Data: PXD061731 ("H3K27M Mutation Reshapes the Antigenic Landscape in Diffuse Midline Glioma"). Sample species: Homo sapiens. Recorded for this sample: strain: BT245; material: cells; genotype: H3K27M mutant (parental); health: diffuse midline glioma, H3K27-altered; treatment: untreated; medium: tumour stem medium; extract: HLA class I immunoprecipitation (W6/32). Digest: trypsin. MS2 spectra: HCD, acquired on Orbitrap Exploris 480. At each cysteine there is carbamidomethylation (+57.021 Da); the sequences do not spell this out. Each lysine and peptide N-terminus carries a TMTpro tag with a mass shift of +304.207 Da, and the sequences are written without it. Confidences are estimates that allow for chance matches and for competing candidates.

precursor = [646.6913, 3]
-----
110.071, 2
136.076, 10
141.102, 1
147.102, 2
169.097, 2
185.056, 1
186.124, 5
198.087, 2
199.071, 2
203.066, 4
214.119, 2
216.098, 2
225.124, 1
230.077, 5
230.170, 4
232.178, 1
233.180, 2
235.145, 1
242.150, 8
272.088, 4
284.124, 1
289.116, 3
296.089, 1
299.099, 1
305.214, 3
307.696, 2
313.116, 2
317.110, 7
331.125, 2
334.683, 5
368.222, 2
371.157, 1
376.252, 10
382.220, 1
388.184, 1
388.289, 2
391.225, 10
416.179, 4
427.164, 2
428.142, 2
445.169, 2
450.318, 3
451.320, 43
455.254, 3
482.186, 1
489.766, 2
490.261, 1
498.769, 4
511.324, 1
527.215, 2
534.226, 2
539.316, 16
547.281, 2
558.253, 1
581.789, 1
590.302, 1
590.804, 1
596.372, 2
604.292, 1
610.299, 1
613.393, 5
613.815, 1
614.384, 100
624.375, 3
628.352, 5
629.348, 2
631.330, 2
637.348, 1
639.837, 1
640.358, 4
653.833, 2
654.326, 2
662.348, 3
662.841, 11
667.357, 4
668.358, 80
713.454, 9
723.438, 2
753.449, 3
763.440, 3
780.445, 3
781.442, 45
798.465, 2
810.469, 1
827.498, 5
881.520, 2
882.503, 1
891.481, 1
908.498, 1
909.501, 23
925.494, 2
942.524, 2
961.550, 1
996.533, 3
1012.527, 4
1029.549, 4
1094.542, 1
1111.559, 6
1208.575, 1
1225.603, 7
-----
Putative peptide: AYELQSDNVYK (0.90)
Molecular formula: C75[13C]14H138N16[15N]4O27 | Calculated monoisotopic mass: 1937.0391 Da | Matched intensity: 76% | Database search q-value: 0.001 | Neutral mass: 1937.052 Da
Peaks accounted for: {"y2+": 614.384, "b3+": 668.358, "b4+": 781.442, "y1+": 451.320, "b5+": 909.501, "b2+": 539.316, "imm. Y": 136.076, "b1+": 376.252, "y3+": 713.454, "int. LQ": 242.150, "int. SDN": 317.110, "b8+": 1225.603, "b7+": 1111.559, "int. DN": 230.077, "int. NV-CO": 186.124, "y4+": 827.498, "a3+": 640.358, "y6-NH3+": 1012.527, "int. SD": 203.066, "y6+": 1029.549, "int. SDNV": 416.179, "a4+": 753.449, "whole tag": 305.214, "b6+": 996.533, "int. QSD-H2O": 313.116, "int. QSD": 331.125, "y5+": 942.524, "int. NV": 214.119, "int. QSDN": 445.169, "int. QS": 216.098, "y5-NH3+": 925.494, "y2++": 307.696, "int. QS-H2O": 198.087, "y2-H2O+": 596.372, "b8-NH3+": 1208.575, "int. SDN-H2O": 299.099, "int. SD-H2O": 185.056, "a2+": 511.324, "b7-NH3+": 1094.542, "y4-NH3+": 810.469}